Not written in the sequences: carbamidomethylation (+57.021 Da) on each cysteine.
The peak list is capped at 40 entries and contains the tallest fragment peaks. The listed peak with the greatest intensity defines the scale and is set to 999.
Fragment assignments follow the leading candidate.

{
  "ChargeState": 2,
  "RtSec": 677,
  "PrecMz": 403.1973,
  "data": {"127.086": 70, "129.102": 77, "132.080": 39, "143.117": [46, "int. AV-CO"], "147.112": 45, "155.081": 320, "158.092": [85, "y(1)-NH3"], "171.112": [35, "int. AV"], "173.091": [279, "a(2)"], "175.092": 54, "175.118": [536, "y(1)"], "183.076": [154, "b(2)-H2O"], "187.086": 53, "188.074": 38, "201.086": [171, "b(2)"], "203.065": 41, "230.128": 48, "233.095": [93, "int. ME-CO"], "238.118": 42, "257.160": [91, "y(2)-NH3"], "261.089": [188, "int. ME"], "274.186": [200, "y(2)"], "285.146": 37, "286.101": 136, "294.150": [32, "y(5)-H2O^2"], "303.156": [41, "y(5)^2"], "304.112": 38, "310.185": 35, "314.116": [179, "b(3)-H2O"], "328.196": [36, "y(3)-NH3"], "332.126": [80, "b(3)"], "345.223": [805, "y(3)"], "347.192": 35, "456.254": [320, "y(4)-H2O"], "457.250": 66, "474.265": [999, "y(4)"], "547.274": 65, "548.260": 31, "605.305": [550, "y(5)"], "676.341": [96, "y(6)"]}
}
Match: EAMEAVR [very high]
Mods: none
Formula: C32H56N10O12S
Intensity explained: 80%
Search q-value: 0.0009
Stretches of unproven order: none

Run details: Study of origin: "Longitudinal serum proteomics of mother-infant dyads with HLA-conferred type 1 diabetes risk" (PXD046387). Sample origin: Homo sapiens. Sample conditions: material: serum; clinical group: HLA-conferred type 1 diabetes risk; time: time of delivery. Proteolysis: trypsin. Instrument: Q Exactive HF; fragmentation: HCD.